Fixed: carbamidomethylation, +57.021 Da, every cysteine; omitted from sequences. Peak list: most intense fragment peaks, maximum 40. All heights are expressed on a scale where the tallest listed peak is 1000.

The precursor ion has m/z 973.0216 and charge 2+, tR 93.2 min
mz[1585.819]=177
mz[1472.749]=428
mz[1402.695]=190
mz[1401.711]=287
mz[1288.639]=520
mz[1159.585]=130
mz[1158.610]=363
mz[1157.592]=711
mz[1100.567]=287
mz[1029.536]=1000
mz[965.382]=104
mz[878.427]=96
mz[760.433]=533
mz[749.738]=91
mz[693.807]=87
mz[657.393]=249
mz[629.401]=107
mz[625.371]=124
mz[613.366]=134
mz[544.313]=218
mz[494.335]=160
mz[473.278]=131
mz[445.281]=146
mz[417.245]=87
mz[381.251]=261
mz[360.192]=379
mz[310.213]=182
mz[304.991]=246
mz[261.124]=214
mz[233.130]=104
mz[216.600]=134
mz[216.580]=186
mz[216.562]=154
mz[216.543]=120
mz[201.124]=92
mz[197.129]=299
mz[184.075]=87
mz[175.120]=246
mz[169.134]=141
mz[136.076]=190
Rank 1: YPVIALMGAPGDFPVLER - very high
Molecular formula: C91H141N21O24S; Bond coverage: 12 of 17
Labelled peaks:
mz,ion
136.076,imm. Y
169.134,int PV-CO
175.120,y1+
197.129,int PV
233.130,a2+
261.124,b2+
310.213,int PVI
360.192,b3+
381.251,int PVIA
417.245,y3+
445.281,a4+
473.278,b4+
494.335,int PVIAL
544.313,b5+
613.366,y5+
625.371,int PVIALM
629.401,a6+
657.393,b6+
760.433,y6+
1029.536,y9+
1100.567,y10+
1157.592,y11+
1288.639,y12+
1401.711,y13+
1472.749,y14+
1585.819,y15+

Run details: The enzyme used for digestion was trypsin. Acquisition details: instrument Q Exactive HF-X, fragmentation HCD.